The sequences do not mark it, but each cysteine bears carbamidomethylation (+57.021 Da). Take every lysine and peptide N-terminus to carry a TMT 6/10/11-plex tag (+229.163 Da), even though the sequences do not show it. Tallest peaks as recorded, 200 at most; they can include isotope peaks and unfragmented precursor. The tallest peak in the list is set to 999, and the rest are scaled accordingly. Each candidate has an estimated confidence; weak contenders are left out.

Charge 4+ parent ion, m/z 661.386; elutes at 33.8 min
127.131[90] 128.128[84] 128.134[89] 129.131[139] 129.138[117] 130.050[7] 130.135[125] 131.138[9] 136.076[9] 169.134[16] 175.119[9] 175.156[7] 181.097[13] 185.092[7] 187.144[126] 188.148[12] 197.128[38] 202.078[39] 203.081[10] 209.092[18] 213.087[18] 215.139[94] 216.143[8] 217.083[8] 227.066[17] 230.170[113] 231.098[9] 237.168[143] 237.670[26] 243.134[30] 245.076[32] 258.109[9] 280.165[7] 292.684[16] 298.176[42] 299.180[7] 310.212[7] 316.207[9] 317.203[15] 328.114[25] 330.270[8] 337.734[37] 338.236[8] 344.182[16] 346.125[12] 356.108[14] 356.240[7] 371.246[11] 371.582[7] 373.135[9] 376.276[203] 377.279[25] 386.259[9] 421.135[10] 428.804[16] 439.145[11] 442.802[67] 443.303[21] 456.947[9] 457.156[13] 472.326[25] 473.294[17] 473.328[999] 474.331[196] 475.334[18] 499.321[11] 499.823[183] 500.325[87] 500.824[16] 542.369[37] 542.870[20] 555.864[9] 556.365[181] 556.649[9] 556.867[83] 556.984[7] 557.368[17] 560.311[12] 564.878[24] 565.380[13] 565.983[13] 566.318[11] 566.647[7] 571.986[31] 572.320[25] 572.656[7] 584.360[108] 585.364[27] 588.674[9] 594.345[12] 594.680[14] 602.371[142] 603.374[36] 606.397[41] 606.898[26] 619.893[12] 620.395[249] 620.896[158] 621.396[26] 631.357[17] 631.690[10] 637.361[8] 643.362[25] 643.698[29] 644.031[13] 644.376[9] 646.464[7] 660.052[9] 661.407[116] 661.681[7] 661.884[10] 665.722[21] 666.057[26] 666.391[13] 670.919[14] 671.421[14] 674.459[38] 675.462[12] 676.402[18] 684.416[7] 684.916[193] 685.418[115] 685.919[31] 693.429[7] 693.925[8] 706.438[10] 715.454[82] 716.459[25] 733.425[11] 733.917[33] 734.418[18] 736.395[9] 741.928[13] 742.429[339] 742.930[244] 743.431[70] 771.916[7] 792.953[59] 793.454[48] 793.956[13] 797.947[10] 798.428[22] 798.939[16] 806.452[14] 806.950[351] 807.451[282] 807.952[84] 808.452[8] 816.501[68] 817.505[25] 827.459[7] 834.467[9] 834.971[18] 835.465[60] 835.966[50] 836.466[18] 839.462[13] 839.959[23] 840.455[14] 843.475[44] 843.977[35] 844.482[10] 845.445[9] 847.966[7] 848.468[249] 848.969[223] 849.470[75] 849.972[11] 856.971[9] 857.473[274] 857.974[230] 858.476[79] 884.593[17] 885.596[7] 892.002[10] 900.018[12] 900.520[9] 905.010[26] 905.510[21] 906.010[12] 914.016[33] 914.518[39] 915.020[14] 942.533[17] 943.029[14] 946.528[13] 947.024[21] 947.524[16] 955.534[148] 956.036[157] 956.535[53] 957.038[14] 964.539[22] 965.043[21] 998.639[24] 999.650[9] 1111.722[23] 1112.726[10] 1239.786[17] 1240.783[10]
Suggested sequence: SKPINLQEDETLTLEPK - 99%
Theoretical neutral mass: 2641.5147 Da; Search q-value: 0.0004; Specificity: one end was not made by the enzyme; Stretches of unproven order: none
Ions assigned: 376.276 (y1), 473.328 (y2), 237.168 (y2^2), 602.371 (y3), 715.454 (y4), 816.501 (y5), 317.203 (b1), 674.459 (b2), 337.734 (b2^2), 386.259 (b3^2), 884.593 (b4), 442.802 (b4^2), 998.639 (b5), 499.823 (b5^2), 1111.722 (b6), 556.365 (b6^2), 1239.786 (b7), 620.395 (b7^2), 684.916 (b8^2), 742.429 (b9^2), 806.950 (b10^2), 857.473 (b11^2), 914.016 (b12^2), 964.539 (b13^2), 584.360 (y3-18), 292.684 (y3-18^2), 676.402 (b8-17^2), 733.425 (b9-18^2), 733.917 (b9-17^2), 797.947 (b10-18^2), 848.468 (b11-18^2), 905.010 (b12-18^2), 955.534 (b13-18^2), 646.464 (a2), 187.144 (int. TL-28), 197.128 (int. TL-18), 213.087 (int. ET-18), 215.139 (int. TL), 217.083 (int. ED-28), 227.066 (int. ED-18), 231.098 (int. ET), 243.134 (int. LE), 245.076 (int. ED), 258.109 (int. QE), 328.114 (int. DET-18), 344.182 (int. ETL), 346.125 (int. DET), 373.135 (int. QED), 230.170 (tag ion), 127.131 (tag reporter), 128.128 (tag reporter), 128.134 (tag reporter), 129.131 (tag reporter), 129.138 (tag reporter), 130.135 (tag reporter), 131.138 (tag reporter), 188.148 (int. TL-28 isotope), 216.143 (int. TL isotope), 237.670 (y2^2 isotope), 338.236 (b2^2 isotope), 377.279 (y1 isotope), 443.303 (b4^2 isotope), 474.331 (y2 isotope), 475.334 (y2 2nd isotope), 500.325 (b5^2 isotope), 500.824 (b5^2 2nd isotope), 556.867 (b6^2 isotope), 557.368 (b6^2 2nd isotope), 585.364 (y3-18 isotope), 603.374 (y3 isotope), 620.896 (b7^2 isotope), 621.396 (b7^2 2nd isotope), 675.462 (b2 isotope), 685.418 (b8^2 isotope), 685.919 (b8^2 2nd isotope), 716.459 (y4 isotope), 734.418 (b9-17^2 isotope), 742.930 (b9^2 isotope), 743.431 (b9^2 2nd isotope), 807.451 (b10^2 isotope), 807.952 (b10^2 2nd isotope), 808.452 (b10^2 3rd isotope), 817.505 (y5 isotope), 848.969 (b11-18^2 isotope), 849.470 (b11-18^2 2nd isotope), 849.972 (b11-18^2 3rd isotope), 857.974 (b11^2 isotope), 858.476 (b11^2 2nd isotope), 885.596 (b4 isotope), 905.510 (b12-18^2 isotope), 906.010 (b12-18^2 2nd isotope), 914.518 (b12^2 isotope), 915.020 (b12^2 2nd isotope), 956.036 (b13-18^2 isotope), 956.535 (b13-18^2 2nd isotope), 957.038 (b13-18^2 3rd isotope), 965.043 (b13^2 isotope), 999.650 (b5 isotope), 1112.726 (b6 isotope), 1240.783 (b7 isotope)

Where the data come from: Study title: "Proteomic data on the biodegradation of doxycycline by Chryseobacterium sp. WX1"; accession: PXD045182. In terms of species, the sample is from Chryseobacterium sp. P567. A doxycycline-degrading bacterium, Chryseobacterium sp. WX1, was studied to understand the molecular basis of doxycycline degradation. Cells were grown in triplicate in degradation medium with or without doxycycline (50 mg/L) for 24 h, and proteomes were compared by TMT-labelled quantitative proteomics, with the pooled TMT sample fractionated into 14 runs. Recorded for this sample: strain: WX1; material: cells; time: 24 h; medium: doxycycline degradation medium. Cleaved with trypsin. MS2 spectra: HCD, acquired on Orbitrap Exploris 480.